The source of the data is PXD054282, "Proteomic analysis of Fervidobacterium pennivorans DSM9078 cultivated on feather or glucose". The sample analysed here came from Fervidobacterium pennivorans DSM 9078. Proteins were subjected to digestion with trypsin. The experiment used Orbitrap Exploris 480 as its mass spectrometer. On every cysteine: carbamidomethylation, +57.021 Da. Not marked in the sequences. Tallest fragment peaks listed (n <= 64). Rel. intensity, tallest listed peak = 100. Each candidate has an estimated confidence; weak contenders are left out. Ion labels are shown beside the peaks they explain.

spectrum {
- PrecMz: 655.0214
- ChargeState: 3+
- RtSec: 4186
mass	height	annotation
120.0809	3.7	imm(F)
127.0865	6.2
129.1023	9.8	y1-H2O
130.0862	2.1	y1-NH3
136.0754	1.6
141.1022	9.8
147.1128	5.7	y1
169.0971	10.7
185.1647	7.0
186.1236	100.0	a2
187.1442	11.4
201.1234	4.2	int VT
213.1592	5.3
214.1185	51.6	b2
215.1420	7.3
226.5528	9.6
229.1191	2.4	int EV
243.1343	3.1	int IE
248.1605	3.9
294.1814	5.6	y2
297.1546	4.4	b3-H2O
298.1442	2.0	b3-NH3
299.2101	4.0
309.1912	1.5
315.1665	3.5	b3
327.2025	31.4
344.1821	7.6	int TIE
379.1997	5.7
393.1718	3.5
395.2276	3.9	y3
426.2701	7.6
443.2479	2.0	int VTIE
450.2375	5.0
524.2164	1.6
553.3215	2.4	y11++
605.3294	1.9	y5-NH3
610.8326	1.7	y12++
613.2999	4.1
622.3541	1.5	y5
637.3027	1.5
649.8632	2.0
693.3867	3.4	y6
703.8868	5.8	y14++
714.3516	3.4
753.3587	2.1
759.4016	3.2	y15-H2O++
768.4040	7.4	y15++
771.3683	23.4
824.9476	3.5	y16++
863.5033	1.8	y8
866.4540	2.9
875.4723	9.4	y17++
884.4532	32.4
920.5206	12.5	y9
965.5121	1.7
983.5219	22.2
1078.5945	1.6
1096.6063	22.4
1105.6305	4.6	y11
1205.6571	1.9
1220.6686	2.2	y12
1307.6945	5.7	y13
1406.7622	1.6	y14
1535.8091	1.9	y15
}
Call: NVTIEVSDGKGGIANLTFK
Conf.: 99%
Other candidates: none found
Modified residues: none | Precursor error: +0.1 ppm | Intensity explained: 53% | Cleavages seen: 14 of 18 | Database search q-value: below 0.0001 | Protein match: Uncharacterized protein (Ferpe_1343, H9UD27) | Location: 280-298 | Taxon: Fervidobacterium pennivorans | Observed mass: 1962.042 Da | Specificity: one end was not made by the enzyme